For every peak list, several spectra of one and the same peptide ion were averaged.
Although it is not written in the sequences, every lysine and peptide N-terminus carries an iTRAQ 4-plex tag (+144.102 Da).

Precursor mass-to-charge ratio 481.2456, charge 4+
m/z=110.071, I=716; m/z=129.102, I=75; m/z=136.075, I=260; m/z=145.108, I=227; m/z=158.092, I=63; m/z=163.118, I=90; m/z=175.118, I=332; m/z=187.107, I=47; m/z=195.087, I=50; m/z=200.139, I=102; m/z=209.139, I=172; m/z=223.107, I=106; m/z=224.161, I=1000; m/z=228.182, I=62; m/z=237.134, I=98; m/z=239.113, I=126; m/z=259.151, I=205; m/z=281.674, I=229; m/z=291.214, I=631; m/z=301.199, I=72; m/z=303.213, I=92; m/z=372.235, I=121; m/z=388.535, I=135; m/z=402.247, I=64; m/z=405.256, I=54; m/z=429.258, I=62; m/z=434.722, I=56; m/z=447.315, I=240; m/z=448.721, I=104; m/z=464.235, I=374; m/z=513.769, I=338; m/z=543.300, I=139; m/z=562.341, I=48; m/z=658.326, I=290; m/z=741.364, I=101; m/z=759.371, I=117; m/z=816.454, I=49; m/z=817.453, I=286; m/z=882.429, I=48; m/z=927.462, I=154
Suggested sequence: NIGNDTHVSYDDKR
P(correct): 99%
Molecular formula: C75[13C]6H128N24[15N]2O28
Theoretical neutral mass: 1920.9533 Da
Explained intensity: 76%
Bonds covered: 11 of 13
Peaks accounted for: 224.16 (y2++); 110.07 (imm. H); 464.24 (y6++); 513.77 (y7++); 175.12 (y1); 658.33 (b5); 136.08 (imm. Y); 447.32 (y2); 281.67 (y3++); 145.11 (tag ion); 259.15 (b1); 209.14 (internal-HV-CO); 927.46 (y6); 543.30 (b4); 388.54 (y8+++); 239.11 (internal-TH); 372.24 (b2); 759.37 (b6); 448.72 (b7++); 741.36 (b6-H2O); 237.13 (internal-HV); 158.09 (y1-NH3); 429.26 (b3); 562.34 (y3); 187.11 (internal-VS)

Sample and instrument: Source species: Plasmodium falciparum. The method of fragmentation was HCD.